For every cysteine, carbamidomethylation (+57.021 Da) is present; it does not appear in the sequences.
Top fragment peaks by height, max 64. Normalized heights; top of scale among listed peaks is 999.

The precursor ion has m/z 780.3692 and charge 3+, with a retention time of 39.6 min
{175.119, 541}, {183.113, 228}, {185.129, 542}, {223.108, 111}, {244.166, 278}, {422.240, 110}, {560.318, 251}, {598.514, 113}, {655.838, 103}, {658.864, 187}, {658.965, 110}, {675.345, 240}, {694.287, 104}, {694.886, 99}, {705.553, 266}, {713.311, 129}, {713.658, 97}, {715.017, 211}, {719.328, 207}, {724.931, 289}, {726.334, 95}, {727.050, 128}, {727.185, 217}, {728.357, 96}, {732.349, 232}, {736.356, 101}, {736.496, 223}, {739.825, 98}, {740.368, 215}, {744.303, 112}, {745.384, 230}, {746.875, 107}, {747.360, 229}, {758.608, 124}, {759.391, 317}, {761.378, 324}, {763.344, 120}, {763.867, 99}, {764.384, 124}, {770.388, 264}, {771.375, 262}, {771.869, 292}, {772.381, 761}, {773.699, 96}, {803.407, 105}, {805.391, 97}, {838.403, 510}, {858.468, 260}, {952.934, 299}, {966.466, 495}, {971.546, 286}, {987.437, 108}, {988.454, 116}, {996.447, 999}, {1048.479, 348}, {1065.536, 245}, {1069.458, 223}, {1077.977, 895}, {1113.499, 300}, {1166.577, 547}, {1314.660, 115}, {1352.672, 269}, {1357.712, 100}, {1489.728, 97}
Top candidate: LAYSNDGEHWTVYQDEKQR, probability 0.90
Modified residues: none
Bond coverage: 14 of 18
Protein: EGF-like repeat and discoidin I-like domain-containing protein 3 (EDIL3, O43854)
Location: 410-428
Peaks accounted for: 996.447 y16^2, 1077.977 y17^2, 1166.577 y9, 185.129 b2, 175.119 y1, 838.403 y13^2, 966.466 y7, 1113.499 y18^2, 952.934 y15^2, 1352.672 y10, 560.318 y4, 1065.536 y8, 675.345 y5, 1069.458 y17-NH3^2, 987.437 y16-H2O^2, 803.407 y6, 736.356 y11-H2O^2, 1489.728 y11

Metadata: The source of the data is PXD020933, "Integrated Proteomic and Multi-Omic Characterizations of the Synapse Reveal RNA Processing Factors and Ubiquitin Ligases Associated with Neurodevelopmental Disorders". The study's record names Homo sapiens and Mus musculus. The sample: strain: hiPSC-derived induced neurons; material: induced neurons; time: 3 weeks; extract: postsynaptic density fraction. The proteins had been digested by trypsin. Tandem mass spectra were obtained on Q Exactive by means of HCD fragmentation.